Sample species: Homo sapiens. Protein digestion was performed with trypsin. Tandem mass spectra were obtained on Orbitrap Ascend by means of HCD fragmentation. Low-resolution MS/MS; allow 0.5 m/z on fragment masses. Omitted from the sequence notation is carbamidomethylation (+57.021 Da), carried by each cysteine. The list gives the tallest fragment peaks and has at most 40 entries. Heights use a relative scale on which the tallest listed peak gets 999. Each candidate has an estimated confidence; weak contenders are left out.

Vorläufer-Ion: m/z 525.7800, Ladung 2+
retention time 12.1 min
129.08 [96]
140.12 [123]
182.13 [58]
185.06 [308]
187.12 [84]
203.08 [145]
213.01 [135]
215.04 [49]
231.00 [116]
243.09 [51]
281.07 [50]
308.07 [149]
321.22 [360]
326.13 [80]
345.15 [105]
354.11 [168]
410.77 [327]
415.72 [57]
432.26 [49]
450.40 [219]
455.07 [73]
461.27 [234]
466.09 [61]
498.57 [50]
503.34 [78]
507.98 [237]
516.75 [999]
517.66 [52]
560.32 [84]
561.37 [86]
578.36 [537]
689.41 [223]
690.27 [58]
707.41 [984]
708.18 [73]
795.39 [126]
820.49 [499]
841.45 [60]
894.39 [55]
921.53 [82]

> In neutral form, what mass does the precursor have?
(m/z − 1.00728) × 2 = 1049.545 Da.

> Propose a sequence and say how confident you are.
{"ETIEQEK[+8.0142]R[+10.0083]": 0.99}

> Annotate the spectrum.
185.06: y(1)+; 203.08: a(2)+; 213.01: b(2)-H2O+; 231.00: b(2)+; 321.22: y(2)+; 326.13: b(3)-H2O+; 354.11: y(5)++; 410.77: y(6)++; 432.26: y(3)-H2O+; 450.40: y(3)+; 461.27: y(7)++; 516.75: precursor-H2O++; 560.32: y(4)-H2O+; 561.37: y(4)-NH3+; 578.36: y(4)+; 689.41: y(5)-H2O+; 690.27: y(5)-H2O+ isotope; 707.41: y(5)+; 820.49: y(6)+; 921.53: y(7)+

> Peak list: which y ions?
y1, y2, y3, y4, y5, y6 and y7.